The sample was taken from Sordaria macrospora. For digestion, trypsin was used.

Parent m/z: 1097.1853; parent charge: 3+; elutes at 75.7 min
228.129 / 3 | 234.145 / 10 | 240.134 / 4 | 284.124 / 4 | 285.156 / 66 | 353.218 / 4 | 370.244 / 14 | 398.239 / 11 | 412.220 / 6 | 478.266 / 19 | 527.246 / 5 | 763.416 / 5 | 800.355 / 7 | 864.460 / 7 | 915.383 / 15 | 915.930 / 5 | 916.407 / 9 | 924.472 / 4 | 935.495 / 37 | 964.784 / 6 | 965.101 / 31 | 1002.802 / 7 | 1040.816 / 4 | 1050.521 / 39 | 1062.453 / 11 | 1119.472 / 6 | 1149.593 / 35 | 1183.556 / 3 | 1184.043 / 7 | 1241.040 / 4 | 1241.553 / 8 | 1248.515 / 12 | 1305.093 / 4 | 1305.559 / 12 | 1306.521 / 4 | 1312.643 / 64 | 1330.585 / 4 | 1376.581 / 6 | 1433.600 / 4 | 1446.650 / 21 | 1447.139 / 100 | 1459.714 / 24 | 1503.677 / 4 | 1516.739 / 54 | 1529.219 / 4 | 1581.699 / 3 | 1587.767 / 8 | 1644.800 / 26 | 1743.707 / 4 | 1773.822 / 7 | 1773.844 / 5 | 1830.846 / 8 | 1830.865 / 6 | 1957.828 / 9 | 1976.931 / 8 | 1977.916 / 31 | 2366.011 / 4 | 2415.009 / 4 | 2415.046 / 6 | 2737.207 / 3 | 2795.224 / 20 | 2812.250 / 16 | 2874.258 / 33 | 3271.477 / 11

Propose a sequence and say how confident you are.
{"GLNLPGEKDSWDFGEGAGFYVDATREPFSK": "99%"}

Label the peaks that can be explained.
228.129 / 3 unknown | 234.145 / 10 y2 | 240.134 / 4 unknown | 284.124 / 4 int PGE | 285.156 / 66 b3 | 353.218 / 4 unknown | 370.244 / 14 a4 | 398.239 / 11 b4 | 412.220 / 6 int PGEK | 478.266 / 19 y4 | 527.246 / 5 int PGEKD | 763.416 / 5 y6 | 800.355 / 7 unknown | 864.460 / 7 y7 | 915.383 / 15 unknown | 915.930 / 5 b18++ | 916.407 / 9 unknown | 924.472 / 4 b9 | 935.495 / 37 y8 | 964.784 / 6 unknown | 965.101 / 31 unknown | 1002.802 / 7 unknown | 1040.816 / 4 unknown | 1050.521 / 39 y9 | 1062.453 / 11 b20-NH3++ | 1119.472 / 6 unknown | 1149.593 / 35 y10 | 1183.556 / 3 y21++ | 1184.043 / 7 unknown | 1241.040 / 4 y22++ | 1241.553 / 8 unknown | 1248.515 / 12 unknown | 1305.093 / 4 y23++ | 1305.559 / 12 unknown | 1306.521 / 4 unknown | 1312.643 / 64 b12 | 1330.585 / 4 unknown | 1376.581 / 6 unknown | 1433.600 / 4 unknown | 1446.650 / 21 y26++ | 1447.139 / 100 unknown | 1459.714 / 24 b13 | 1503.677 / 4 unknown | 1516.739 / 54 y13 | 1529.219 / 4 unknown | 1581.699 / 3 unknown | 1587.767 / 8 y14 | 1644.800 / 26 y15 | 1743.707 / 4 unknown | 1773.822 / 7 b17 | 1773.844 / 5 y16 | 1830.846 / 8 b18 | 1830.865 / 6 y17 | 1957.828 / 9 unknown | 1976.931 / 8 unknown | 1977.916 / 31 b19 | 2366.011 / 4 unknown | 2415.009 / 4 unknown | 2415.046 / 6 unknown | 2737.207 / 3 unknown | 2795.224 / 20 y25 | 2812.250 / 16 b26 | 2874.258 / 33 y26-H2O | 3271.477 / 11 unknown

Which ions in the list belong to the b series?
b3, b4, b9, b12, b13, b17, b18, b19 and b26.

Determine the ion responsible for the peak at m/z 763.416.
mz=763.416; ion=y6; description=the last 6 residues (REPFSK), charge 1+